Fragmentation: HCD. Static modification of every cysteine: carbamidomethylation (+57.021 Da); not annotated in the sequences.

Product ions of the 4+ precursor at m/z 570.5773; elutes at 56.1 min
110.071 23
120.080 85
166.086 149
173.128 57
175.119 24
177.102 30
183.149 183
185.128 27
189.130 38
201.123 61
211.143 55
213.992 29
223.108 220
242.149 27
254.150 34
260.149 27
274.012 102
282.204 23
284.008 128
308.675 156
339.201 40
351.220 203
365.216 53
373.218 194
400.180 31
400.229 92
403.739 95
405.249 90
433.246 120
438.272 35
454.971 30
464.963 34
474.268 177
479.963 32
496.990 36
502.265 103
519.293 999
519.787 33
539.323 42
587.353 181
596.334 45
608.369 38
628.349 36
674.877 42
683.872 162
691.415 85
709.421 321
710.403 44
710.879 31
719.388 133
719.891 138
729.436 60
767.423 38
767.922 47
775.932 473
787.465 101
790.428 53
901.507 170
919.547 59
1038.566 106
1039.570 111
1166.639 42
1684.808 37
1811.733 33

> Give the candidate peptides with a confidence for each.
1. PPPINPILASLQHNSILTPTR (prob. 99%)

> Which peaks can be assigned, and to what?
m/z 175.119: y(1)
m/z 373.218: y(3)
m/z 474.268: y(4)
m/z 587.353: y(5)
m/z 787.465: y(7)
m/z 901.507: y(8)
m/z 1038.566: y(9)
m/z 519.787: y(9) 2+
m/z 1166.639: y(10)
m/z 683.872: y(12) 2+
m/z 719.388: y(13) 2+
m/z 775.932: y(14) 2+
m/z 405.249: b(4)
m/z 519.293: b(5)
m/z 729.436: b(7)
m/z 790.428: b(15) 2+
m/z 674.877: y(12)-H2O 2+
m/z 710.879: y(13)-NH3 2+
m/z 767.423: y(14)-NH3 2+
m/z 177.102: b(2)-H2O
m/z 502.265: b(5)-NH3
m/z 173.128: internal-SL-CO
m/z 183.149: internal-PI-CO
m/z 185.128: internal-LA
m/z 201.123: internal-SL
m/z 211.143: internal-PI
m/z 242.149: internal-LQ
m/z 438.272: internal-INPI
m/z 110.071: imm. H
m/z 719.891: y(13) 2+ isotope
m/z 767.922: y(14)-NH3 2+ isotope
m/z 1039.570: y(9) isotope

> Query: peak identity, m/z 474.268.
The peak at m/z 474.268 is assigned to y(4), which represents the last 4 residues (TPTR), charge 1+.